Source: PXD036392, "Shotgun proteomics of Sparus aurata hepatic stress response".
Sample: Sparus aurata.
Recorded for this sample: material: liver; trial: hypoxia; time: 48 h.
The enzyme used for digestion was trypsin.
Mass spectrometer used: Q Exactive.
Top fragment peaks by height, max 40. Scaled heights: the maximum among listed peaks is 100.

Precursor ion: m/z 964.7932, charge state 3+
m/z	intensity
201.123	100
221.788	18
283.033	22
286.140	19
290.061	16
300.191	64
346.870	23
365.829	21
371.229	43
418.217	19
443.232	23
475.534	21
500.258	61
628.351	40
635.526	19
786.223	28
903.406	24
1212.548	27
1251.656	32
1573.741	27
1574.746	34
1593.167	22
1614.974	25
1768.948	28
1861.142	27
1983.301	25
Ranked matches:
* SIVAVDWSTQTMSSLAEVDEDKPNNR, good
Explained intensity: 48%; Cleavages seen: 6 of 25; Protein's organism: Sparus aurata
Annotated peaks: 201.123 b2, 286.140 internal-AVD, 300.191 b3, 371.229 b4, 500.258 y4, 628.351 y5, 1573.741 y14, 1574.746 y14 M+1